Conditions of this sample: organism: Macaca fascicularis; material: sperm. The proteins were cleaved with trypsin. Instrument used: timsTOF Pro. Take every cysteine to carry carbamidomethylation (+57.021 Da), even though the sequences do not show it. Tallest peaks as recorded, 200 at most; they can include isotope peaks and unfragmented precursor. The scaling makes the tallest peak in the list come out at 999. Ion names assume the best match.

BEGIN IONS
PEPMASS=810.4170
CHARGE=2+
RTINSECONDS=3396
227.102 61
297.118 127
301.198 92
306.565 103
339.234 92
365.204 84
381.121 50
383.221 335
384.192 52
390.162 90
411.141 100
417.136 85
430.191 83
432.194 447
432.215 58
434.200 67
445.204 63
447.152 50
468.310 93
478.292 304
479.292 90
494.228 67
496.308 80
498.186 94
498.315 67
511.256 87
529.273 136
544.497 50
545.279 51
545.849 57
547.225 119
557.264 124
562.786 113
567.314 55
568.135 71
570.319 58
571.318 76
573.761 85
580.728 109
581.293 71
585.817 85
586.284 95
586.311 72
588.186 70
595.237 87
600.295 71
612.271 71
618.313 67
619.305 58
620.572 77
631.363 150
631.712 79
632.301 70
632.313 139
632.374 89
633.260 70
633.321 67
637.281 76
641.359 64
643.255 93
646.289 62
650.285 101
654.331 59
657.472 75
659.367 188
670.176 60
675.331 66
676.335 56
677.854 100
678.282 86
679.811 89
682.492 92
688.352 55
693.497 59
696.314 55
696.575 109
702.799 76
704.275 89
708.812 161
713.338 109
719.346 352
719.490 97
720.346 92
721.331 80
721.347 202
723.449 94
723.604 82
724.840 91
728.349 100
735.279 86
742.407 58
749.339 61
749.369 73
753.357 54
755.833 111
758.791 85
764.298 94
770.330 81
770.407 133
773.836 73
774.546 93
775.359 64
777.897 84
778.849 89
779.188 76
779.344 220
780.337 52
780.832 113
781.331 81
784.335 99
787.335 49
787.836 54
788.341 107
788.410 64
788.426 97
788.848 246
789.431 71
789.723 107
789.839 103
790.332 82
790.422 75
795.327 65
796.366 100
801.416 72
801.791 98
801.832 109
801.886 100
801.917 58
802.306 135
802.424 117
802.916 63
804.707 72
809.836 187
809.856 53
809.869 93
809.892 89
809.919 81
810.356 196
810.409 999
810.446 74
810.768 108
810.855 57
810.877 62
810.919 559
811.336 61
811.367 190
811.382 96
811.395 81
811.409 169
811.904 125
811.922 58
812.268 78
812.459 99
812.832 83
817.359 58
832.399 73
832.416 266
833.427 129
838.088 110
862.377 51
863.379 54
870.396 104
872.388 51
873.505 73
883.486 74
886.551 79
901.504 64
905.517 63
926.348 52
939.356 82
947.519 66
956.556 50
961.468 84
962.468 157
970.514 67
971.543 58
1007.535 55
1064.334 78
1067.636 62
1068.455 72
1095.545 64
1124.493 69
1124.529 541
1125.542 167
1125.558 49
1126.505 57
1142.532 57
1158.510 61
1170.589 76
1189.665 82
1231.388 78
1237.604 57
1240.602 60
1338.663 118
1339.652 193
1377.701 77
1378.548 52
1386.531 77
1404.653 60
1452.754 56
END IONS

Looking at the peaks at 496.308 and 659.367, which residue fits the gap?
They sit 163.059 apart, and that matches tyrosine (Y) (residue mass 163.063).

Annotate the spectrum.
y3 +PCR 432.194; y4 +I 545.279; y5 +S 632.313; y6 +S 719.346; y7 +L 832.416; y8 +E 961.468; y9 +Y 1124.529; y10 +I 1237.604; y10++ 619.305; y11 +T 1338.663; b4 383.221; b5 +I 496.308; b6 +Y 659.367; b7 +E 788.410; b8 +L 901.504; b5-H2O 478.292; b6-H2O 641.359; b7-H2O 770.407; b8-H2O 883.486; b9-H2O 970.514; a5 468.310; a8 873.505; precursor-H2O++ 801.416; b5-H2O isotope 479.292; y5 isotope 633.321; y6 isotope 720.346; y7 isotope 833.427; y9 isotope 1125.542

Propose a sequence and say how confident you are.
PAITIYELSSIPCR - almost certain, 99%

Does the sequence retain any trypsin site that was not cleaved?
No.

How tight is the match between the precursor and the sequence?
theoretical_mz=810.4267; error=-12.0 ppm.

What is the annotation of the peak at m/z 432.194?
Identity of m/z 432.194: y3 - the last 3 residues (PCR), charge 1+.